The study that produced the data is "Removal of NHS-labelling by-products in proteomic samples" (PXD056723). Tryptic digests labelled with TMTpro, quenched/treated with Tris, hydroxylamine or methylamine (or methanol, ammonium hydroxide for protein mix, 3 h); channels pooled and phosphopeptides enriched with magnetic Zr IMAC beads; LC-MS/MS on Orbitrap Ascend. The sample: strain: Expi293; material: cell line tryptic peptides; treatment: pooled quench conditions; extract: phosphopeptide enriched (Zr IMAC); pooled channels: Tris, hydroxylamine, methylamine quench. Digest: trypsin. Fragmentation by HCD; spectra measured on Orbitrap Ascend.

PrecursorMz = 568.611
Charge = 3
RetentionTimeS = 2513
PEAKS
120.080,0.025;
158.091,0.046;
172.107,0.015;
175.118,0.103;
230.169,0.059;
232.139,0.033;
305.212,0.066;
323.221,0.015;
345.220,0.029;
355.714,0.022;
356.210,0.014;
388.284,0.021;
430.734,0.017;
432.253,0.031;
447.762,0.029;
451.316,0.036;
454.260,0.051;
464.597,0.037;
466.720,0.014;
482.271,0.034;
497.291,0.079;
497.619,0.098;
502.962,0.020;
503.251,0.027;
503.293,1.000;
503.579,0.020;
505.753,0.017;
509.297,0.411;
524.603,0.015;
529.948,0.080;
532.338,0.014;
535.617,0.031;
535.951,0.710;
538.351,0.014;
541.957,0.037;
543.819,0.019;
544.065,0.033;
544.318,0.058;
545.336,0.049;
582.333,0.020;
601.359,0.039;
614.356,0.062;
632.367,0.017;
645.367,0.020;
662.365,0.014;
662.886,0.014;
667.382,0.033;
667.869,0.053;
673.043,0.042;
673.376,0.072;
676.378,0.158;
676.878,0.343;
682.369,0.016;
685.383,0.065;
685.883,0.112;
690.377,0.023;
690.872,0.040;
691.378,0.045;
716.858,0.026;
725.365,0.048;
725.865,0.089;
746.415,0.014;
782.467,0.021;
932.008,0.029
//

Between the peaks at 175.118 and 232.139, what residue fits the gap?
Gap of 57.021 observed, consistent with residue mass 57.021 for glycine (G).

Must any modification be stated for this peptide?
Yes. To be listed: a TMTpro tag on the N-terminus, phosphorylation on S3 and phosphorylation on S6.

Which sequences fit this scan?
1. (tmtpro)-NLS(ph)HRS(ph)LSIGR [high, 99%]

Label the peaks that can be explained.
158.091 y1-NH3; 175.118 y1; 232.139 y2; 305.212 tag ion; 345.220 y3; 432.253 y4; 447.762 b5-H3PO4²⁺; 454.260 y8-H3PO4²⁺; 503.251 y8²⁺; 532.338 b2; 535.951 prec-H3PO4³⁺; 545.336 y5; 601.359 b3-H3PO4; 614.356 y6-H3PO4

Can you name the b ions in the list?
b2.

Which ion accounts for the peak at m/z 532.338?
The annotation at m/z 532.338 is b2, which stands for the first 2 residues (NL), charge 1+.